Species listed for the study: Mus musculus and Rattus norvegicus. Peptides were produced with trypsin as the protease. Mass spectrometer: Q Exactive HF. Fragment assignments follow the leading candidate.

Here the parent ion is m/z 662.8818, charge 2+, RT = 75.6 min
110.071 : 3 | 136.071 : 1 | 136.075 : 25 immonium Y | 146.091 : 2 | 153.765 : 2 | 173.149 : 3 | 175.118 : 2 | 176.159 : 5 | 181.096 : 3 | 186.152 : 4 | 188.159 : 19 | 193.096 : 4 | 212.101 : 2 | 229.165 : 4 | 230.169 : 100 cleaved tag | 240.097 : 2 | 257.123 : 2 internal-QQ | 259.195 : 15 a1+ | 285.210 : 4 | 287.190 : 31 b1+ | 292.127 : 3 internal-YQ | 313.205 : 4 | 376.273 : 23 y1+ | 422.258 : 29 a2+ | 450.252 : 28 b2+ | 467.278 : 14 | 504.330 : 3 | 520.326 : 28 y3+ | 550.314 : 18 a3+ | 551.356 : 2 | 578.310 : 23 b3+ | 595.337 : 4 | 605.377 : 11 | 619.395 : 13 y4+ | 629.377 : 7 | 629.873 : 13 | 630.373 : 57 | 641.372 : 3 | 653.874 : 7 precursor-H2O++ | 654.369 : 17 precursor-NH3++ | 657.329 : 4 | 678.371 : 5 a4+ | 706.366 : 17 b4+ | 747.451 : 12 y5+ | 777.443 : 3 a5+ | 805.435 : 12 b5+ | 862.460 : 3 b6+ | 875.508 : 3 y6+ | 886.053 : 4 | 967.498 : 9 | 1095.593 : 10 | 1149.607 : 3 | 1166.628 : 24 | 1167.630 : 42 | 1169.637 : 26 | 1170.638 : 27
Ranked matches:
1) (tmt)-GYQQVGSK(tmt) - 0.99
Modified residues: a TMT 6/10/11-plex tag on the N-terminus and a TMT 6/10/11-plex tag on K8; Elemental formula: C53[13C]8H99N13[15N]2O17; Calculated monoisotopic mass: 1323.7552 Da; Precursor error: -4.7 ppm; Matched intensity: 56%; Neutral mass: 1323.749 Da